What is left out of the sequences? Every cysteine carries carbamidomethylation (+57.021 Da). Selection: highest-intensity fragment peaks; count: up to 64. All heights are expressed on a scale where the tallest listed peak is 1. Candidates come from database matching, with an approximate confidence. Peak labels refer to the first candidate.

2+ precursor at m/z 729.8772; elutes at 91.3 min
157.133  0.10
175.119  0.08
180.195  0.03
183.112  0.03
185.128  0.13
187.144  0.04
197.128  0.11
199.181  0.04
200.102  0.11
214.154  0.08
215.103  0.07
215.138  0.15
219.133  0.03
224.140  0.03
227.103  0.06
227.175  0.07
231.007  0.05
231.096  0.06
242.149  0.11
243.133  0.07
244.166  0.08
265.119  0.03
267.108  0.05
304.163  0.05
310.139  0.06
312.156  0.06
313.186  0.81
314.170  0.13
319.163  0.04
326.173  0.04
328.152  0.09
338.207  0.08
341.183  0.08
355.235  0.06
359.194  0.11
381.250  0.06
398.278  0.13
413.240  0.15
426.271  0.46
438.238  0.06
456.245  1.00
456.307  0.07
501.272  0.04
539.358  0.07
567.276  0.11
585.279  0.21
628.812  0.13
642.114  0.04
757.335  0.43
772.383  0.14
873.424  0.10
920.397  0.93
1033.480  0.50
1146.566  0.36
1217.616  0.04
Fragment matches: 456.245 = y4, 920.397 = y8, 313.186 = b3, 1033.480 = y9, 426.271 = b4, 757.335 = y7, 1146.566 = y10, 185.128 = b2, 398.278 = a4, 628.812 = y11-H2O^2, 359.194 = y3, 200.102 = int(AQ), 242.149 = int(QL), 567.276 = y5-H2O, 157.133 = a2, 341.183 = y3-H2O, 214.154 = int(QL-CO), 539.358 = b5, 227.175 = int(LI), 310.139 = int(PPD), 355.235 = int(QLI), 227.103 = int(EP), 438.238 = y4-H2O, 199.181 = int(LI-CO)
Best hit: LAQLIYGDEPPDK [firm]
Chemical formula: C66H103N15O22; Monoisotopic mass: 1457.7402 Da; Precursor mass error: -0.2 ppm; Bond coverage: 7 of 12; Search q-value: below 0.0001; Protein: Putative arsenical pump-driving ATPase 1 (arsA1, O66908); Residues: 307-319; Taxon: Aquifex aeolicus; Residues the ladder does not order: L1-A2, G7-E9, P11-K13

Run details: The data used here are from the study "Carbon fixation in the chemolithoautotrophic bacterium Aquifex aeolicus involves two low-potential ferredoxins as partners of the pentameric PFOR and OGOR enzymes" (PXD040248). Taxon: Aquifex aeolicus. Experimental condition: strain: VF5; material: cells; medium: SME mineral medium with thiosulfate under H2/CO2; time: late exponential phase; extract: total protein extract (5% SDS), S-Trap digestion. Digested with trypsin. Fragmentation was carried out by HCD, with Q Exactive as the instrument.